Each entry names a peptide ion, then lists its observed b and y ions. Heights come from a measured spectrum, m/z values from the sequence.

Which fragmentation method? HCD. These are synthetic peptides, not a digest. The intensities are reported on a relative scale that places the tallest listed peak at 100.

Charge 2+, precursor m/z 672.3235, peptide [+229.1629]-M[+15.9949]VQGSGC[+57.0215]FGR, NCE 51
175.119	100	y1
232.140	21	y2
377.206	18	b1
379.209	26	y3
476.274	7	b2
539.240	6	y4
596.261	22	y5
683.293	12	y6
740.314	18	y7
868.373	8	y8
965.438	7	b7
967.441	11	y9

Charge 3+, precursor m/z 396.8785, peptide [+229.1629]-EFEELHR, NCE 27
156.593	20	y2 2+
175.119	51	y1
213.135	38	y3 2+
277.656	6	y4 2+
312.178	95	y2
359.213	58	b1
425.262	69	y3
506.281	100	b2
507.758	5	b6 2+
554.305	51	y4
635.324	66	b3
683.347	6	y5
764.366	59	b4
877.450	9	b5

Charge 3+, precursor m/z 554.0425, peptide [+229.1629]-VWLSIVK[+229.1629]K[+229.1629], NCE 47
329.239	64	b1
376.276	100	y1
473.347	5	y4 2+
515.318	34	b2
516.863	19	y5 2+
628.402	16	b3
666.444	7	y7 2+
715.434	23	b4
733.534	10	y2
828.518	7	b5
832.602	6	y3
927.586	8	b6
1032.718	10	y5

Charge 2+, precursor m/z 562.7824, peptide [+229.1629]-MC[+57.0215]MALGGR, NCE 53
175.119	57	y1
232.140	10	y2
289.162	14	y3
361.211	67	b1
402.246	8	y4
473.283	6	y5
521.241	100	b2
604.324	5	y6
652.282	28	b3
723.319	7	b4
764.354	2	y7

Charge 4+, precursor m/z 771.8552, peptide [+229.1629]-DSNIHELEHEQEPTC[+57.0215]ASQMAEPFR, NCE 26
175.119	9	y1
345.197	3	b1
398.711	6	b5 2+
419.240	39	y3
463.232	5	b6 2+
483.229	4	y8 2+
519.775	4	b7 2+
521.253	7	b11 3+
546.272	3	b3
548.283	18	y4
564.267	29	b12 3+
584.296	7	b8 2+
596.618	25	b13 3+
619.320	61	y5
630.301	12	b14 3+
652.825	7	b9 2+
659.356	8	b4
683.644	12	b15 3+
697.813	14	y12 2+
707.323	14	b16 3+
717.347	11	b10 2+
736.334	20	b17 3+
750.360	68	y6
779.020	12	b18 3+
781.376	30	b11 2+
822.700	7	b19 3+
845.897	100	b12 2+
846.379	68	b20 3+
878.419	24	y7
894.424	7	b13 2+
925.458	5	b6
944.947	15	b14 2+
965.451	32	y8
1024.963	8	b15 2+
1036.488	15	y9
1060.481	19	b16 2+
1103.997	10	b17 2+
1167.584	5	b8
1168.026	6	b18 2+
1196.519	7	y10
1394.619	6	y12

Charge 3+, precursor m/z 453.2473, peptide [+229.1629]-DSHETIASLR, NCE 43
175.119	58	y1
285.148	42	b3 2+
288.203	7	y2
345.197	71	b1
349.669	24	b4 2+
375.235	16	y3
400.193	16	b5 2+
432.229	100	b2
446.272	53	y4
559.356	24	y5
569.288	38	b3
660.404	27	y6
789.446	11	y7

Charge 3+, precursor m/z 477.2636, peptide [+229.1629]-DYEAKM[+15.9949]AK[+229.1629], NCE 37
297.678	5	y3 2+
345.197	26	b1
361.725	7	y4 2+
376.276	51	y1
397.244	6	y5 2+
447.313	100	y2
492.239	3	b6 2+
508.260	26	b2
594.348	31	y3
637.303	94	b3
708.340	57	b4
836.435	23	b5

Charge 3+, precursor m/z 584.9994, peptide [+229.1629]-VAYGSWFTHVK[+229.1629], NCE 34
306.705	58	y3 2+
329.239	11	b1
357.229	29	y4 2+
376.276	92	y1
400.276	9	b2
430.763	10	y5 2+
475.344	100	y2
523.803	4	y6 2+
563.339	8	b3
567.319	2	y7 2+
595.830	3	y8 2+
612.403	55	y3
620.361	13	b4
639.827	13	b9 2+
677.361	3	y9 2+
707.393	54	b5
712.880	6	y10 2+
713.451	37	y4
860.519	10	y5
893.472	41	b6
1040.540	17	b7
1141.588	20	b8

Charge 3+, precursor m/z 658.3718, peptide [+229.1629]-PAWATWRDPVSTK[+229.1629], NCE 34
376.276	25	y1
380.742	5	y5 2+
398.260	12	b2
477.323	10	y2
516.306	2	y7 2+
549.806	16	b7 2+
564.355	30	y3
584.339	8	b3
607.319	100	b8 2+
609.346	3	y8 2+
655.377	14	b4
659.869	5	y9 2+
663.424	7	y4
695.388	9	y10 2+
705.380	3	b10 2+
756.424	12	b5
760.477	55	y5
788.428	8	y11 2+
799.420	2	b12 2+
823.946	6	y12 2+
875.504	7	y6
942.503	2	b6
1213.632	2	b8